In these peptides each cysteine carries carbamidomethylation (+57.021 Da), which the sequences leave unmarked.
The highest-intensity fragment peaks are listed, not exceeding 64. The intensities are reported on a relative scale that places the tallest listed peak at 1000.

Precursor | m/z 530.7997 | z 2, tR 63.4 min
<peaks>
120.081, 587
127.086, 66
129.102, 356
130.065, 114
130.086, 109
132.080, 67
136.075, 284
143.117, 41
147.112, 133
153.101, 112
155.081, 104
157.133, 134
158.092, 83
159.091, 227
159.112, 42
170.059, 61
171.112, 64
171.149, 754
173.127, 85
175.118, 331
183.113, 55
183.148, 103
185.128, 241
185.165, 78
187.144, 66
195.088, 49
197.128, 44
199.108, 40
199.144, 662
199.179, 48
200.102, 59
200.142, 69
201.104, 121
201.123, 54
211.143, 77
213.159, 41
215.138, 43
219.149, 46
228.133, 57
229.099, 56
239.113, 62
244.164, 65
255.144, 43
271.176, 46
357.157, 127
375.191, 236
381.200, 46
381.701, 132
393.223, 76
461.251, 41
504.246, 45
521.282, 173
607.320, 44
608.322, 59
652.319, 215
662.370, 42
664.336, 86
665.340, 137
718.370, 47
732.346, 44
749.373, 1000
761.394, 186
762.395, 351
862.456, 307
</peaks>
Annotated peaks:
120.081  imm(F)
158.092  y1-NH3
171.149  a2
175.118  y1
183.148  int(LP-CO)
185.165  int(VL-CO)
199.144  b2
201.104  int(PM-CO)
211.143  int(LP)
213.159  int(VL)
229.099  int(PM)
357.157  int(PMQ)
375.191  y6^2
393.223  y3
521.282  y4
652.319  y5
732.346  y6-NH3
749.373  y6
862.456  y7
What it could be: {"VVLPMQFAR": "99%"}
Elemental formula: C49H81N13O11S | Bond coverage: 6 of 8 | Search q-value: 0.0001 | Species: Mus musculus | Stretches of unproven order: F7-A8

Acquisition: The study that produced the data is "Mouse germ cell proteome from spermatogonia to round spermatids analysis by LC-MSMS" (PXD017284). Source organism: Mus musculus. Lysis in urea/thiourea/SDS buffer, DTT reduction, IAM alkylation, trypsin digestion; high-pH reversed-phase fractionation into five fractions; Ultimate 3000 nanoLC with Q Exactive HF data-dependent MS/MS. The sample: material: male germ cells; fraction: fraction 5. Proteolysis was carried out with trypsin. Note that the data were acquired on Q Exactive HF with HCD fragmentation.